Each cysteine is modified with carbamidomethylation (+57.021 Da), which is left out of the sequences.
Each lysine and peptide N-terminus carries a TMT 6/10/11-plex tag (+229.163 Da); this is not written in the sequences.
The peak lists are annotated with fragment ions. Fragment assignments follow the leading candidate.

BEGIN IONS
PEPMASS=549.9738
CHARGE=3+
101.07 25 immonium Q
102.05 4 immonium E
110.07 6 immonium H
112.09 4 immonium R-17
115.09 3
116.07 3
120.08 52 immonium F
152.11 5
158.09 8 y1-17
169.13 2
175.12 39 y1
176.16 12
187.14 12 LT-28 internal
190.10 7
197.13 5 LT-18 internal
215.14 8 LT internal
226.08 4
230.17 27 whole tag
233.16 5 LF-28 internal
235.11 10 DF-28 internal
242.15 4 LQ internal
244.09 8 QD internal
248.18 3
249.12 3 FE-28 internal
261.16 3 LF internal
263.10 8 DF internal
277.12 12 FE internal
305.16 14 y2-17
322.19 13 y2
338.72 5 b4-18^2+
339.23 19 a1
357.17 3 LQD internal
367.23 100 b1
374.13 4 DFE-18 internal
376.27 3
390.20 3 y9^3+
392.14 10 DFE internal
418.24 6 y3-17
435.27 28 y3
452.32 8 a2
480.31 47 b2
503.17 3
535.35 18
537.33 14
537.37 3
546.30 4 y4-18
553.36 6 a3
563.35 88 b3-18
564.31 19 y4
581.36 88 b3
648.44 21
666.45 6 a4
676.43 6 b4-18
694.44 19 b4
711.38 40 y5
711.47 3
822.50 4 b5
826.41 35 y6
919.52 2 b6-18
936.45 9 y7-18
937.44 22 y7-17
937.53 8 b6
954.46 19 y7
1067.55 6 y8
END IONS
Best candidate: HLTLQDFELFR
Confidence: 0.99
Modified residues: only the fixed ones | Chemical formula: C74[13C]4H119N18[15N]O20 | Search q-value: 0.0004 | Observed mass: 1646.900 Da | Stretches of unproven order: none

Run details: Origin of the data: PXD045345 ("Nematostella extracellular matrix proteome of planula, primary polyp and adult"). Source species: Nematostella vectensis. Recorded for this sample: material: decellularized mesoglea (extracellular matrix). The proteins underwent trypsin digestion. Instrument | Q Exactive.